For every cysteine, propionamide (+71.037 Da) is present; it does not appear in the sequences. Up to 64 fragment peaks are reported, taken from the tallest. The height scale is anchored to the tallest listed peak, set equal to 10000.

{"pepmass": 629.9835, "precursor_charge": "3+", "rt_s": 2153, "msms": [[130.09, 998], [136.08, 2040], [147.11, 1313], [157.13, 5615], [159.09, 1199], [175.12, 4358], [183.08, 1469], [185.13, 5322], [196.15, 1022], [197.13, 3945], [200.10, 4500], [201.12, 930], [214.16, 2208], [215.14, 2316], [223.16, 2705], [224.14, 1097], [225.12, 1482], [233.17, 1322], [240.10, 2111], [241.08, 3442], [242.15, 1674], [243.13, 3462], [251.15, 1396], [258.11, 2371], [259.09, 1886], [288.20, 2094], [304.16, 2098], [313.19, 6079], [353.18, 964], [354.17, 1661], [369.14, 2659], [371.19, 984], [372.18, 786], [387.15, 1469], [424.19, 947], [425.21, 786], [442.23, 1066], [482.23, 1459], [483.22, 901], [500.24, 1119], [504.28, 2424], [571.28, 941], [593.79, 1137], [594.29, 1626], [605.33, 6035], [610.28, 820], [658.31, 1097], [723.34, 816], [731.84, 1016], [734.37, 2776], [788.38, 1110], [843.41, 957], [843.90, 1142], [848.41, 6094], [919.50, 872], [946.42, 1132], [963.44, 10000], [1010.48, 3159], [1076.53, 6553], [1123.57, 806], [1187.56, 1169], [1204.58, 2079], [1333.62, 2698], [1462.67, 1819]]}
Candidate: IAQLEEQLDNETK(lac)ER
Assignment confidence: 70%
Measured neutral mass: 1886.929 Da
Ion assignments: 157.13 (a2), 175.12 (y1), 185.13 (b2), 200.10 (internal-AQ), 214.16 (internal-QL-CO), 215.14 (internal-LE-CO), 225.12 (internal-LE-H2O), 240.10 (internal-EQ-H2O), 241.08 (internal-EE-H2O), 242.15 (internal-QL), 243.13 (internal-LE), 258.11 (internal-EQ), 259.09 (internal-EE), 304.16 (y2), 313.19 (b3), 353.18 (internal-QLE-H2O), 354.17 (internal-LEE-H2O), 369.14 (internal-EEQ-H2O), 371.19 (internal-QLE), 372.18 (internal-LEE), 387.15 (internal-EEQ), 442.23 (internal-AQLE), 482.23 (y7^2+), 500.24 (internal-QLEE), 504.28 (y3), 593.79 (y9-H2O^2+), 594.29 (y9-H2O^2+ 13C), 605.33 (y4), 658.31 (y10-H2O^2+), 731.84 (y11^2+), 734.37 (y5), 788.38 (y12^2+), 843.41 (y13-H2O^2+), 843.90 (y13-NH3^2+), 848.41 (y6), 946.42 (y7-NH3), 963.44 (y7), 1076.53 (y8), 1187.56 (y9-NH3), 1204.58 (y9), 1333.62 (y10), 1462.67 (y11)

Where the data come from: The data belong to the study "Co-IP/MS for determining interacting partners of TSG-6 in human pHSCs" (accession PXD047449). The sample comes from Homo sapiens. Protease used: trypsin. Spectra were recorded on Orbitrap Fusion using HCD fragmentation.